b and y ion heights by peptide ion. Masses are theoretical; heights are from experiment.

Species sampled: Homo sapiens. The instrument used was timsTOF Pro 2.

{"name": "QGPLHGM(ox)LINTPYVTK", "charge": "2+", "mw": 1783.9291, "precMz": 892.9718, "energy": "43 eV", "peaks": [[248.160, 34, "y2"], [283.140, 39, "b3"], [347.229, 63, "y3"], [396.224, 33, "b4"], [510.292, 36, "y4"], [533.283, 76, "b5"], [590.305, 27, "b6"], [607.345, 100, "y5"], [708.393, 42, "y6"], [737.340, 71, "b7"], [822.436, 38, "y7"], [850.424, 30, "b8"], [935.520, 27, "y8"], [963.508, 18, "b9"], [1048.604, 16, "y9"], [1077.551, 28, "b10"], [1178.599, 18, "b11"], [1195.639, 17, "y10"], [1252.661, 39, "y11"], [1389.719, 18, "y12"], [1537.783, 11, "b14"]]}

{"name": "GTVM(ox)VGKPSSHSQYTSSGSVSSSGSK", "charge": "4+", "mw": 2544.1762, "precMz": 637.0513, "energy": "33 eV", "peaks": [[291.166, 42, "y3"], [326.169, 27, "y7++"], [378.198, 43, "y4"], [405.180, 40, "b4"], [465.230, 59, "y5"], [552.262, 100, "y6"], [561.270, 48, "b6"], [592.790, 56, "b12++"], [651.331, 31, "y7"], [656.819, 68, "b13++"], [738.351, 3, "b14++"], [738.363, 36, "y8"], [788.875, 46, "b15++"], [795.384, 60, "y9"], [832.391, 82, "b16++"], [875.907, 8, "b17++"], [882.416, 33, "y10"], [904.418, 37, "b18++"], [947.934, 75, "b19++"], [969.448, 17, "y11"]]}

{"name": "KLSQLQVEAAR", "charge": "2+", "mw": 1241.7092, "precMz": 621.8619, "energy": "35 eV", "peaks": [[317.193, 48, "y3"], [446.236, 60, "y4"], [457.277, 35, "b4"], [545.304, 55, "y5"], [570.361, 22, "b5"], [673.363, 53, "y6"], [698.420, 28, "b6"], [786.447, 28, "y7"], [914.505, 15, "y8"], [926.531, 31, "b8"], [1001.537, 100, "y9"], [1068.605, 24, "b10"], [1114.621, 37, "y10"]]}

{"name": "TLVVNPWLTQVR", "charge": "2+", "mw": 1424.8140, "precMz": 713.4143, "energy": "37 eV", "peaks": [[215.139, 64, "b2"], [314.207, 90, "b3"], [402.246, 48, "y3"], [413.276, 44, "b4"], [503.294, 38, "y4"], [527.319, 71, "b5"], [616.378, 89, "y5"], [802.457, 51, "y6"], [899.510, 82, "y7"], [1013.553, 100, "y8"], [1112.621, 65, "y9"], [1211.690, 38, "y10"]]}

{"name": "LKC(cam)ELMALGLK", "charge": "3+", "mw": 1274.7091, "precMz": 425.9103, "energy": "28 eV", "peaks": [[317.218, 59, "y3"], [430.302, 74, "y4"], [501.340, 83, "y5"], [531.260, 61, "b4"], [632.380, 100, "y6"], [644.344, 66, "b5"], [846.421, 43, "b7"], [1034.537, 45, "y9"]]}

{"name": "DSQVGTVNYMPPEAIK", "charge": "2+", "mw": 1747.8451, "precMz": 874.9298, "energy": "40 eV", "peaks": [[260.197, 50, "y2"], [331.125, 35, "b3"], [430.193, 38, "b4"], [487.215, 8, "b5"], [557.329, 29, "y5"], [588.262, 46, "b6"], [654.382, 100, "y6"], [687.331, 36, "b7"], [785.423, 46, "y7"], [801.374, 19, "b8"], [948.486, 35, "y8"], [964.437, 43, "b9"], [1062.529, 48, "y9"], [1095.478, 24, "b10"], [1161.597, 23, "y10"], [1319.666, 52, "y12"]]}

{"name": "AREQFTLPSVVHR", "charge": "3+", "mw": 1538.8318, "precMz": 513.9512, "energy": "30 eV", "peaks": [[312.178, 49, "y2"], [347.703, 52, "y6++"], [367.185, 33, "b6++"], [411.246, 29, "y3"], [485.247, 43, "b4"], [510.315, 40, "y4"], [515.769, 21, "b9++"], [597.347, 47, "y5"], [632.315, 29, "b5"], [694.399, 100, "y6"], [733.363, 54, "b6"], [807.484, 31, "y7"], [846.447, 51, "b7"], [908.531, 28, "y8"], [1030.532, 24, "b9"]]}

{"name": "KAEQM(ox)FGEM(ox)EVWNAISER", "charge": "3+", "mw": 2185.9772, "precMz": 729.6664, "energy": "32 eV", "peaks": [[469.208, 45, "b8++"], [487.756, 89, "y8++"], [504.278, 95, "y4"], [575.315, 42, "y5"], [607.247, 81, "b10++"], [689.358, 84, "y6"], [806.842, 100, "b13++"], [875.437, 80, "y7"], [937.408, 64, "b8"], [1084.444, 31, "b9"], [1213.486, 71, "b10"]]}

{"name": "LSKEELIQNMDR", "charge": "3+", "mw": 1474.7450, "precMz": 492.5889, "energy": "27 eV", "peaks": [[290.146, 26, "y2"], [350.697, 32, "b6++"], [388.690, 47, "y6++"], [421.186, 36, "y3"], [458.261, 22, "b4"], [535.229, 63, "y4"], [587.304, 39, "b5"], [638.322, 21, "y10++"], [663.288, 24, "y5"], [681.838, 43, "y11++"], [700.388, 100, "b6"], [776.372, 13, "y6"], [813.472, 32, "b7"], [889.456, 14, "y7"], [941.530, 22, "b8"]]}

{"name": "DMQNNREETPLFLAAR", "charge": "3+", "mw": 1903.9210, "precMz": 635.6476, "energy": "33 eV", "peaks": [[247.075, 9, "b2"], [317.193, 36, "y3"], [375.133, 7, "b3"], [394.245, 60, "y7++"], [430.277, 36, "y4"], [444.685, 28, "b7++"], [444.769, 21, "y8++"], [489.176, 6, "b4"], [509.206, 9, "b8++"], [559.730, 18, "b9++"], [577.346, 100, "y5"], [608.257, 5, "b10++"], [651.862, 22, "y11++"], [664.799, 17, "b11++"], [690.430, 15, "y6"], [738.333, 19, "b12++"], [759.320, 9, "b6"], [765.905, 14, "y13++"], [787.482, 21, "y7"], [829.934, 21, "y14++"], [888.363, 5, "b7"], [888.530, 21, "y8"], [1017.405, 32, "b8"], [1017.573, 2, "y9"], [1118.453, 11, "b9"], [1146.615, 10, "y10"]]}